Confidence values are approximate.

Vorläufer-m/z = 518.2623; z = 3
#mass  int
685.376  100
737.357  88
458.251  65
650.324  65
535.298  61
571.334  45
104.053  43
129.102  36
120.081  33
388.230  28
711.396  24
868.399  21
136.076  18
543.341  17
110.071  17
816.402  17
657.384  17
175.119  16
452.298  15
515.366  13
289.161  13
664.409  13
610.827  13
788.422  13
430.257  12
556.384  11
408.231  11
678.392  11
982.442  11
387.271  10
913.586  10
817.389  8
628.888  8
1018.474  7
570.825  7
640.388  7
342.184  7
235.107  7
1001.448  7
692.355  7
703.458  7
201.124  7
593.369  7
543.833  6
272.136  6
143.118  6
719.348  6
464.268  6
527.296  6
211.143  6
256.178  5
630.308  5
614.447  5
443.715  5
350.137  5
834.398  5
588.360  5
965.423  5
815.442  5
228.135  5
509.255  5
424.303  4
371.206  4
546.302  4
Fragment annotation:
mz,ion
175.12,y1
289.16,y2
388.23,y3
535.30,y4
650.32,y5
737.36,y6
868.40,y7
982.44,y8
458.25,b4
571.33,b5
685.38,b6
1018.47,b9
272.14,y2-NH3
371.21,y3-NH3
719.35,y6-H2O
965.42,y8-NH3
443.72,b8-NH3^2
1001.45,b9-NH3
430.26,a4
543.34,a5
657.38,a6
228.14,int(LN)
350.14,int(SDF)
104.05,imm(M)
120.08,imm(F)
First choice: RGPFLNMSDFVNR
Confidence: 99%
Modified residues: none
Molecular formula: C68H105N21O19S
Calculated monoisotopic mass: 1551.7616 Da
Error: +2.2 ppm
Intensity explained: 65%
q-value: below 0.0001
Measured neutral mass: 1551.765 Da
Stretches of unproven order: R1-F4

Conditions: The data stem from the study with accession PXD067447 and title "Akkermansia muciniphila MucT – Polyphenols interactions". The material is from Akkermansia muciniphila ATCC BAA-835. The sample: strain: MucT (ATCC BAA-835); material: cells; medium: basal medium; treatment: vehicle control; time: 12 h. Proteins were subjected to digestion with trypsin. Instrument = Orbitrap Exploris 480; fragmentation = HCD.